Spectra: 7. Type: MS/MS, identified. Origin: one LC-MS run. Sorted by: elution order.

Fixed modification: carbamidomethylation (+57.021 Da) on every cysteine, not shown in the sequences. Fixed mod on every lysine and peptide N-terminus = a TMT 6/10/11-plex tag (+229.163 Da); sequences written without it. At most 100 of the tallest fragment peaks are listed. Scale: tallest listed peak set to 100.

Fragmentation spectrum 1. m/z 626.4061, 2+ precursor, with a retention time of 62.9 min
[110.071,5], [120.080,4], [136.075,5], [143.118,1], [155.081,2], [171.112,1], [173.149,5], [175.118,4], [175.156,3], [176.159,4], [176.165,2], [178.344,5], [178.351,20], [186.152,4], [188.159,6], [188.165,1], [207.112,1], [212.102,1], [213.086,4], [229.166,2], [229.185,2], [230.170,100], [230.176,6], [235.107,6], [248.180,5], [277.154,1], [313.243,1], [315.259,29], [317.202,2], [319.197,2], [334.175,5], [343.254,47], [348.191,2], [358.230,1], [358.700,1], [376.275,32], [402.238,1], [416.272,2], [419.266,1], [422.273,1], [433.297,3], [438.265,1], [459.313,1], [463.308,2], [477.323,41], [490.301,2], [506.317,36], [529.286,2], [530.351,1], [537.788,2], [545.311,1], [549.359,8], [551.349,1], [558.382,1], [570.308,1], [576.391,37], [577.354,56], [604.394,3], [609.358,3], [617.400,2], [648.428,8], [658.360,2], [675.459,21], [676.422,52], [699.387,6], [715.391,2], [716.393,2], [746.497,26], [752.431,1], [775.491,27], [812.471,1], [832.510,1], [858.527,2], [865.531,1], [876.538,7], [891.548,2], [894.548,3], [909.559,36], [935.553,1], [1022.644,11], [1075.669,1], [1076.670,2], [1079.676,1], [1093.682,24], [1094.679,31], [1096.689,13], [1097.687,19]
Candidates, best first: {"LYAVVTK": 0.99}
Modifications: only the fixed ones
Calculated mass: 1250.8004 Da
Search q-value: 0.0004
Identified fragments:
m/z 376.275: y1
m/z 477.323: y2
m/z 576.391: y3
m/z 675.459: y4
m/z 746.497: y5
m/z 909.559: y6
m/z 343.254: b1
m/z 506.317: b2
m/z 577.354: b3
m/z 676.422: b4
m/z 775.491: b5
m/z 876.538: b6
m/z 459.313: y2-H2O
m/z 558.382: y3-H2O
m/z 891.548: y6-H2O
m/z 858.527: b6-H2O
m/z 315.259: a1
m/z 549.359: a3
m/z 648.428: a4
m/z 617.400: p-H2O^2
m/z 143.118: int AV-CO
m/z 171.112: int AV
m/z 207.112: int YA-CO
m/z 235.107: int YA
m/z 334.175: int YAV
m/z 136.075: imm. Y
m/z 230.170: cleaved tag

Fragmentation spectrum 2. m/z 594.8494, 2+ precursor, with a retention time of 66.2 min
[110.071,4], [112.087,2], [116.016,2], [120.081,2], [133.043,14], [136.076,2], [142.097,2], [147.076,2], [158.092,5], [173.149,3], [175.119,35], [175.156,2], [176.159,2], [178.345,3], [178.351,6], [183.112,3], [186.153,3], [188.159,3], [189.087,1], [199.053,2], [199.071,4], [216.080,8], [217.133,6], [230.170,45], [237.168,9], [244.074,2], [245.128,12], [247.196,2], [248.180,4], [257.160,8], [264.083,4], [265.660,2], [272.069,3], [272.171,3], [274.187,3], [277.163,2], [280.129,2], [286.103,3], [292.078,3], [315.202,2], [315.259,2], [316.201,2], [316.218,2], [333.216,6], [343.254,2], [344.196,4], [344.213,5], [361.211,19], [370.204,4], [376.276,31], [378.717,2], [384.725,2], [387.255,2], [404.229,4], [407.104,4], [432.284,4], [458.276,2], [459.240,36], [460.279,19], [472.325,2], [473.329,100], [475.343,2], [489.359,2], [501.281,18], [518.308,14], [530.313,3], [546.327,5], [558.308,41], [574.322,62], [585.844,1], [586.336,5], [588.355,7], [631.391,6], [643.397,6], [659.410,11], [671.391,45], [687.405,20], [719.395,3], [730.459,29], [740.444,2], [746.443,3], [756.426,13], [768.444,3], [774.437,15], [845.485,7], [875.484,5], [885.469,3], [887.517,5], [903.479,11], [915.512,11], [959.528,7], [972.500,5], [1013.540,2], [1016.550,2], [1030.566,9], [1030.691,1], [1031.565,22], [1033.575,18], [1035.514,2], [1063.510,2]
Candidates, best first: {"NDVIPFVR": 0.99}
Modifications: only the fixed ones
Calculated mass: 1187.6865 Da
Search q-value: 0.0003
From protein: Kinetochore-associated protein 1 (KNTC1, P50748)
Identified fragments:
m/z 175.119: y1
m/z 274.187: y2
m/z 518.308: y4
m/z 631.391: y5
m/z 316.201: y5^2
m/z 730.459: y6
m/z 845.485: y7
m/z 344.213: b1
m/z 459.240: b2
m/z 558.308: b3
m/z 671.391: b4
m/z 768.444: b5
m/z 915.512: b6
m/z 158.092: y1-NH3
m/z 257.160: y2-NH3
m/z 404.229: y3-NH3
m/z 501.281: y4-NH3
m/z 316.218: a1
m/z 530.313: a3
m/z 643.397: a4
m/z 740.444: a5
m/z 887.517: a6
m/z 585.844: p-H2O^2
m/z 586.336: p-NH3^2
m/z 344.196: int PFV
m/z 112.087: imm. R-NH3
m/z 120.081: imm. F
m/z 230.170: cleaved tag

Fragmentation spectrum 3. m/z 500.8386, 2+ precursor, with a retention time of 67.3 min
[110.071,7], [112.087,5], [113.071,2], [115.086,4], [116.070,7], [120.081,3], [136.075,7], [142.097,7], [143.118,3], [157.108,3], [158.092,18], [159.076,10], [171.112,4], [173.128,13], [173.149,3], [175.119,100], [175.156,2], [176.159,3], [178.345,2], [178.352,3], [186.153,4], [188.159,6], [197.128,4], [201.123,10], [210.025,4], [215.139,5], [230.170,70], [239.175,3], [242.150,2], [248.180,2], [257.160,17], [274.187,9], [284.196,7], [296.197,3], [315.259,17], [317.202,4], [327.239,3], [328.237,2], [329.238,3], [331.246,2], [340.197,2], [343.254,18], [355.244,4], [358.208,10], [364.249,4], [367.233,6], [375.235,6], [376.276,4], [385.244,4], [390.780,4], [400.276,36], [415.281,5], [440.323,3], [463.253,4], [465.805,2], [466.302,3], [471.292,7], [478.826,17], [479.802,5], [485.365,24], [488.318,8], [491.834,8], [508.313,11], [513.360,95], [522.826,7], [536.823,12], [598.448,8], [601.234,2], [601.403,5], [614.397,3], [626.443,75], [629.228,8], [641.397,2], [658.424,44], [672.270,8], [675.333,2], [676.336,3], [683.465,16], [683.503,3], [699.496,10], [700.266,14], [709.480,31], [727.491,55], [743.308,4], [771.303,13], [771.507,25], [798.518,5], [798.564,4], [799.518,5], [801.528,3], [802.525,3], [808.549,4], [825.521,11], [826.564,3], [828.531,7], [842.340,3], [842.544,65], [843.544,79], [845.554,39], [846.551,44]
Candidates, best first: {"LGILTVR": 0.99}
Modifications: only the fixed ones
Calculated mass: 999.6644 Da
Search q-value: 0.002
Identified fragments:
m/z 175.119: y1
m/z 274.187: y2
m/z 375.235: y3
m/z 488.318: y4
m/z 601.403: y5
m/z 658.424: y6
m/z 343.254: b1
m/z 400.276: b2
m/z 513.360: b3
m/z 626.443: b4
m/z 727.491: b5
m/z 826.564: b6
m/z 157.108: y1-H2O
m/z 158.092: y1-NH3
m/z 257.160: y2-NH3
m/z 358.208: y3-NH3
m/z 471.292: y4-NH3
m/z 641.397: y6-NH3
m/z 709.480: b5-H2O
m/z 808.549: b6-H2O
m/z 315.259: a1
m/z 485.365: a3
m/z 598.448: a4
m/z 699.496: a5
m/z 798.564: a6
m/z 491.834: p-H2O^2
m/z 143.118: int GI-CO
m/z 171.112: int GI
m/z 173.128: int TV-CO
m/z 197.128: int LT-H2O
m/z 201.123: int TV
m/z 215.139: int LT
m/z 284.196: int GIL
m/z 385.244: int GILT
m/z 112.087: imm. R-NH3
m/z 230.170: cleaved tag

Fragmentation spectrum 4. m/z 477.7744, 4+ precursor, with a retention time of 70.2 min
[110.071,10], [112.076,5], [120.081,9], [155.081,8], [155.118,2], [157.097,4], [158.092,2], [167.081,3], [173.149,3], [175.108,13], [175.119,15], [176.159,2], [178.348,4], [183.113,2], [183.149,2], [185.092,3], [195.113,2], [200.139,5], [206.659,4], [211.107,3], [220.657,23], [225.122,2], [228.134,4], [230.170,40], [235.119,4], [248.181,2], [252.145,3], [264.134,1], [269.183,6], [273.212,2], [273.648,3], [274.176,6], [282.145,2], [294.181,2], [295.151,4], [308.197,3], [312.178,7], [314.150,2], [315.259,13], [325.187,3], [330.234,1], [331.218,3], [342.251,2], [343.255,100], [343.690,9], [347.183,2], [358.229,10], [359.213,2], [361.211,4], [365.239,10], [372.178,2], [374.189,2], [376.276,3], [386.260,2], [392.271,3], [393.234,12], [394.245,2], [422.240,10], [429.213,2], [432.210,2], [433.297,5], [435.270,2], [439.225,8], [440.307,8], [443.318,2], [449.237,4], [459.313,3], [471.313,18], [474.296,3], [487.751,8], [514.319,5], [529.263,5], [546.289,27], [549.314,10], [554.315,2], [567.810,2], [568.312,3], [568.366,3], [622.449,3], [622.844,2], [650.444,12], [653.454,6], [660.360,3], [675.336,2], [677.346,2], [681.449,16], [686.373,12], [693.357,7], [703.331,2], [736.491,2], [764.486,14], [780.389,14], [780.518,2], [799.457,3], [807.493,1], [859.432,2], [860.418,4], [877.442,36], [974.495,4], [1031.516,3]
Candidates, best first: {"IPPLNLGPPSFPHHR": 0.99}
Modifications: only the fixed ones
Calculated mass: 1907.0733 Da
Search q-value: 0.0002
Identified fragments:
m/z 175.119: y1
m/z 312.178: y2
m/z 449.237: y3
m/z 225.122: y3^2
m/z 546.289: y4
m/z 273.648: y4^2
m/z 693.357: y5
m/z 347.183: y5^2
m/z 780.389: y6
m/z 877.442: y7
m/z 439.225: y7^2
m/z 974.495: y8
m/z 487.751: y8^2
m/z 1031.516: y9
m/z 686.373: y12^2
m/z 343.690: y12^4
m/z 343.255: b1
m/z 440.307: b2
m/z 650.444: b4
m/z 764.486: b5
m/z 158.092: y1-NH3
m/z 295.151: y2-NH3
m/z 432.210: y3-NH3
m/z 529.263: y4-NH3
m/z 859.432: y7-H2O
m/z 860.418: y7-NH3
m/z 315.259: a1
m/z 622.449: a4
m/z 736.491: a5
m/z 155.081: int GP
m/z 157.097: int PS-CO
m/z 167.081: int PS-H2O
m/z 185.092: int PS
m/z 195.113: int PP
m/z 200.139: int LN-CO
m/z 228.134: int LN
m/z 235.119: int PH
m/z 264.134: int PPS-H2O
m/z 282.145: int PPS
m/z 308.197: int PPL
m/z 325.187: int PLN
m/z 372.178: int PHH
m/z 422.240: int PPLN
m/z 429.213: int PPSF
m/z 703.331: int PSFPHH
m/z 110.071: imm. H
m/z 120.081: imm. F
m/z 230.170: cleaved tag

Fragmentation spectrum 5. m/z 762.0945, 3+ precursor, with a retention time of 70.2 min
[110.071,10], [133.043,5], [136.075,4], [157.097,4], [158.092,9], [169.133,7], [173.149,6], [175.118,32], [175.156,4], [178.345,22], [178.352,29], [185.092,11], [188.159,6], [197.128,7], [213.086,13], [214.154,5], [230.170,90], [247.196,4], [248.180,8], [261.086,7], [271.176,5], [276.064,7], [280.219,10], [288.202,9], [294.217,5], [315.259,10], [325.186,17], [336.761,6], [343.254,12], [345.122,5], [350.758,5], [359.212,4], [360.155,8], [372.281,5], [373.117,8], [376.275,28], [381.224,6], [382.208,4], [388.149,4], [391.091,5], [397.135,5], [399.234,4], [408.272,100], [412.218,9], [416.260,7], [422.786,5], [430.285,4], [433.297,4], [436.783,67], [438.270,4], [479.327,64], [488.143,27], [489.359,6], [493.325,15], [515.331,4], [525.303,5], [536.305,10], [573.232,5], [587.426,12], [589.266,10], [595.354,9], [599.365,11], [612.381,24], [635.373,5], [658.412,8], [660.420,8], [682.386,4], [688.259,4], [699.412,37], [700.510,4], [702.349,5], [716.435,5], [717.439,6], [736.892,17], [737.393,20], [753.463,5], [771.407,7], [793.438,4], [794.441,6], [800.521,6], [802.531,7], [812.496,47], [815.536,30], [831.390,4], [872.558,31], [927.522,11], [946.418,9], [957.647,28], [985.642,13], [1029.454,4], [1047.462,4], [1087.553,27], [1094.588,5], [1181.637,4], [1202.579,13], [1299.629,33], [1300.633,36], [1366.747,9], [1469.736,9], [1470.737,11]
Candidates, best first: {"KLDGIPDCDISPVQIR": 0.99}
Modifications: only the fixed ones
Calculated mass: 2283.2662 Da
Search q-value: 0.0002
From protein: Protein MIS12 homolog (MIS12, Q9H081)
Identified fragments:
m/z 175.118: y1
m/z 288.202: y2
m/z 416.260: y3
m/z 515.331: y4
m/z 612.381: y5
m/z 699.412: y6
m/z 812.496: y7
m/z 927.522: y8
m/z 1087.553: y9
m/z 1202.579: y10
m/z 1299.629: y11
m/z 1469.736: y13
m/z 587.426: b1
m/z 294.217: b1^2
m/z 700.510: b2
m/z 350.758: b2^2
m/z 815.536: b3
m/z 408.272: b3^2
m/z 872.558: b4
m/z 436.783: b4^2
m/z 985.642: b5
m/z 493.325: b5^2
m/z 599.365: b7^2
m/z 736.892: b9^2
m/z 793.438: b10^2
m/z 158.092: y1-NH3
m/z 271.176: y2-NH3
m/z 399.234: y3-NH3
m/z 595.354: y5-NH3
m/z 682.386: y6-NH3
m/z 957.647: a5
m/z 157.097: int SP-CO
m/z 169.133: int PV-CO
m/z 185.092: int SP
m/z 197.128: int PV
m/z 213.086: int PD
m/z 276.064: int DC
m/z 325.186: int PVQ
m/z 373.117: int PDC
m/z 391.091: int DCD
m/z 412.218: int SPVQ
m/z 438.270: int PVQI
m/z 488.143: int PDCD
m/z 688.259: int PDCDIS
m/z 133.043: imm. C(cam)
m/z 230.170: cleaved tag
m/z 737.393: b9^2 iso1
m/z 1300.633: y11 iso1
m/z 1470.737: y13 iso1

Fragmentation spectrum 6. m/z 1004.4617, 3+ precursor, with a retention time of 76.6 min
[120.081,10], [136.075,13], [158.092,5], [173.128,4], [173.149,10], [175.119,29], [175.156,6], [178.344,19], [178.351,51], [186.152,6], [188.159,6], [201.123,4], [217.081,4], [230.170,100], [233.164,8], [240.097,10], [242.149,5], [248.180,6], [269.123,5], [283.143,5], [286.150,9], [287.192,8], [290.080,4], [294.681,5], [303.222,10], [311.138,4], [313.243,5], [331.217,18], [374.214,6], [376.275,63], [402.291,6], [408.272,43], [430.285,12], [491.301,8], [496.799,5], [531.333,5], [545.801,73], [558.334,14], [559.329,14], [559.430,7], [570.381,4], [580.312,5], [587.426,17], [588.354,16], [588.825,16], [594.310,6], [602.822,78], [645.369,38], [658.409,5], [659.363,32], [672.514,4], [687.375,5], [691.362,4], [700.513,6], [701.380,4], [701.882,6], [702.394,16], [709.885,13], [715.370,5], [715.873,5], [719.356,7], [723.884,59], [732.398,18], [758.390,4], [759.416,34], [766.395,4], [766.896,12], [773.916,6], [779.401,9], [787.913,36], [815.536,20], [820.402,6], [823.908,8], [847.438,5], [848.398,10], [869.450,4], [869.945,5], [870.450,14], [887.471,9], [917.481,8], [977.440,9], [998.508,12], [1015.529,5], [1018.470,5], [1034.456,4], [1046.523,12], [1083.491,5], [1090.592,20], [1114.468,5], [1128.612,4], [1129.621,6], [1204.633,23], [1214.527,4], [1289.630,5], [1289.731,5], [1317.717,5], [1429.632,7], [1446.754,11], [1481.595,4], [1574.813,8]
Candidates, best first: {"TVECEEGSEDDESLREMVELAAQR": 0.90}
Modifications: only the fixed ones
Calculated mass: 3010.3698 Da
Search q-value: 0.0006
From protein: Cleavage and polyadenylation specificity factor subunit 3 (CPSF3, Q9UKF6)
Identified fragments:
m/z 175.119: y1
m/z 374.214: y3
m/z 558.334: y5
m/z 687.375: y6
m/z 917.481: y8
m/z 1046.523: y9
m/z 701.882: y12^2
m/z 766.395: y13^2
m/z 823.908: y14^2
m/z 331.217: b1
m/z 430.285: b2
m/z 559.329: b3
m/z 719.356: b4
m/z 848.398: b5
m/z 977.440: b6
m/z 1034.456: b7
m/z 158.092: y1-NH3
m/z 286.150: y2-NH3
m/z 303.222: a1
m/z 402.291: a2
m/z 531.333: a3
m/z 691.362: a4
m/z 820.402: a5
m/z 230.170: cleaved tag

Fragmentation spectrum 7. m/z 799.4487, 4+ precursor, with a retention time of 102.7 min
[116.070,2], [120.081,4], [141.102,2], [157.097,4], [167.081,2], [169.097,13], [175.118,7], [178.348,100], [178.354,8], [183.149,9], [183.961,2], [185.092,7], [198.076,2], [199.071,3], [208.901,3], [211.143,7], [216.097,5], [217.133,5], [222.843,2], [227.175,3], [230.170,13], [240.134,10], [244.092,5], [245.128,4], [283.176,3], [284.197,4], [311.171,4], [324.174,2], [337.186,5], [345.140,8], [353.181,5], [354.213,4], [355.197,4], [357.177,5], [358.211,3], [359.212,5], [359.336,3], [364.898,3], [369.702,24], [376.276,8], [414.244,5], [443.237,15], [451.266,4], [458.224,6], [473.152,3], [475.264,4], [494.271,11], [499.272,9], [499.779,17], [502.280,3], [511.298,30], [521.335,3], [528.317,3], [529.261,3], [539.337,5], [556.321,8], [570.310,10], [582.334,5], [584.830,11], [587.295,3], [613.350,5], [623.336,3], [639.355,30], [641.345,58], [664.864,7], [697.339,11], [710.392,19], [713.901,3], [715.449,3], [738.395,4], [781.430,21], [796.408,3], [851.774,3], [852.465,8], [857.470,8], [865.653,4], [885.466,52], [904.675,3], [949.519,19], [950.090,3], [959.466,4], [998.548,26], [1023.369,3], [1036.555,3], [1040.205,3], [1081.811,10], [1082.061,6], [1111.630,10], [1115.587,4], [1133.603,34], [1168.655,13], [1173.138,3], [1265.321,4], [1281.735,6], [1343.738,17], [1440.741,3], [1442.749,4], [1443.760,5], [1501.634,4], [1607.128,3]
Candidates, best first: {"GPDAAPFLLGLLTNELPLPSPAAAGAPPAAR": 0.99}
Modifications: only the fixed ones
Calculated mass: 3193.7702 Da
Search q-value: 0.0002
From protein: Iron-sulfur cluster assembly factor IBA57, mitochondrial (IBA57, Q5T440)
Identified fragments:
m/z 175.118: y1
m/z 414.244: y4
m/z 511.298: y5
m/z 582.334: y6
m/z 639.355: y7
m/z 710.392: y8
m/z 781.430: y9
m/z 852.465: y10
m/z 949.519: y11
m/z 475.264: y11^2
m/z 1036.555: y12
m/z 1133.603: y13
m/z 1343.738: y15
m/z 499.272: b3
m/z 570.310: b4
m/z 641.345: b5
m/z 738.395: b6
m/z 885.466: b7
m/z 998.548: b8
m/z 1111.630: b9
m/z 1168.655: b10
m/z 1281.735: b11
m/z 494.271: y5-NH3
m/z 1115.587: y13-H2O
m/z 623.336: b5-H2O
m/z 613.350: a5
m/z 857.470: a7
m/z 141.102: int AP-CO
m/z 157.097: int PS-CO
m/z 167.081: int PS-H2O
m/z 169.097: int AP
m/z 183.149: int LP-CO
m/z 185.092: int PS
m/z 211.143: int LP
m/z 216.097: int TN
m/z 217.133: int PF-CO
m/z 227.175: int LL
m/z 240.134: int AAP
m/z 244.092: int NE
m/z 245.128: int PF
m/z 284.197: int LLG
m/z 311.171: int PAAA
m/z 337.186: int APPA
m/z 345.140: int TNE
m/z 353.181: int PSPA
m/z 357.177: int NEL
m/z 358.211: int PFL
m/z 458.224: int LTNE
m/z 528.317: int PFLLG
m/z 120.081: imm. F
m/z 230.170: cleaved tag

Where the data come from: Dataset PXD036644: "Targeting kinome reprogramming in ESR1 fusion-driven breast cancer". Organisms in this study: Homo sapiens and Mus musculus. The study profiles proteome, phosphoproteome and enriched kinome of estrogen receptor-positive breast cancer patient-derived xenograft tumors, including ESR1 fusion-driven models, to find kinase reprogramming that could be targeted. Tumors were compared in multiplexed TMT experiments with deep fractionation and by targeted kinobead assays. Sample details: material: patient-derived xenograft tumor; clinical group: ER-positive breast cancer; fraction: 04. enzyme=trypsin. Acquisition: HCD on LTQ Orbitrap.